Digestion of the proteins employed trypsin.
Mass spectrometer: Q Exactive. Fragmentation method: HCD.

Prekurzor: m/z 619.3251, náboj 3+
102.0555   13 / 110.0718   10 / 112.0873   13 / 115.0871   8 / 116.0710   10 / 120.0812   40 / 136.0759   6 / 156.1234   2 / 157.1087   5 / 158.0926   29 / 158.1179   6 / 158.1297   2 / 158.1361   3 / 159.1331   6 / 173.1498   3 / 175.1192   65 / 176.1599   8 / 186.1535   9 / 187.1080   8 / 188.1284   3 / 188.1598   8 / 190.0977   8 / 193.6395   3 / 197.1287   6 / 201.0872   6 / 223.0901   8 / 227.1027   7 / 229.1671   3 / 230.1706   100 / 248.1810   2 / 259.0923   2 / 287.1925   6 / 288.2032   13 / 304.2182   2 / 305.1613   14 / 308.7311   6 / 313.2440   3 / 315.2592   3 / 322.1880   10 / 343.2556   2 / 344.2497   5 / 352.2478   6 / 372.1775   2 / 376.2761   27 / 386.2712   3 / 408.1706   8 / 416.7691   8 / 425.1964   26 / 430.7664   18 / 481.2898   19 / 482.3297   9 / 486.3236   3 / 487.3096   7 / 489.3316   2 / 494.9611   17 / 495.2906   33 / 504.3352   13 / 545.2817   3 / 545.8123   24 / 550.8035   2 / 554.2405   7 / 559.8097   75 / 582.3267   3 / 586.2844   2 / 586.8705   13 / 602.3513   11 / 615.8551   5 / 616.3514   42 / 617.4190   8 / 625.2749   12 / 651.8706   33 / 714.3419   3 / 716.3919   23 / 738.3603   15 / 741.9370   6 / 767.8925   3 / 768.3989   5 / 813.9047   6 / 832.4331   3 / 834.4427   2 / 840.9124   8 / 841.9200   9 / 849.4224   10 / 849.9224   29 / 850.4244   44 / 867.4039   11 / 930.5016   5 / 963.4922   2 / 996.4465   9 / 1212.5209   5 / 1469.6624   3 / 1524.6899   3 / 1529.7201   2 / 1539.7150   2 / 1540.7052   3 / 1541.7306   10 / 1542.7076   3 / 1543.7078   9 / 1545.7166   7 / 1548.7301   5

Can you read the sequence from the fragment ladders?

Precursor m/z = 619.3251, charge = 3+, neutral mass = 1854.953 Da.

Series: y; read from: C-terminus; start: water plus a proton (19.018):
y1 175.1192: +156.1014 = R
y2 322.1880: +147.0688 = F
y3 425.1964: +103.0084 = C
y4 554.2405: +129.0441 = E
y5 625.2749: +71.0344 = A
y6 738.3603: +113.0854 = L/I
y7 867.4039: +129.0436 = E
y8 996.4465: +129.0426 = E
y10 1212.5209: +216.0744 = tentatively D + T, or E + S, order unknown
Step from the last y ion to MH+: 643.44 = tentatively G + K(+229.16), after taking off the terminal +229.16, order unknown

From these steps alone: (643.44 Da)(216.0744 Da)EELAECFR. L is written for L/I.

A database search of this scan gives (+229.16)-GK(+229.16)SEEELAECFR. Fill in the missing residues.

Gap 643.44 -> (+229.16)-GK(+229.16) (643.442)
Gap 216.0744 -> SE (216.075)
Whole peptide: calculated 1854.955 Da, measured 1854.953.

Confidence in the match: near certain
Fragment ions: imm. E 102.0555, imm. R-NH3 112.0873, imm. F 120.0812, y1-H2O 157.1087, y1-NH3 158.0926, y1 175.1192, internal AE 201.0872, cleaved tag 230.1706, internal EE 259.0923, b1 287.1925, y2-NH3 305.1613, y2 322.1880, internal EEL 372.1775, y3-NH3 408.1706, y3 425.1964, b4++ 430.7664, b5++ 495.2906, b6-H2O++ 550.8035, y4 554.2405, b6++ 559.8097, b7++ 616.3514, y5 625.2749, b8++ 651.8706, b9++ 716.3919, y6 738.3603, b10++ 767.8925, b10++ isotope 768.3989, b11-H2O++ 832.4331, y7 867.4039, y8 996.4465, y10 1212.5209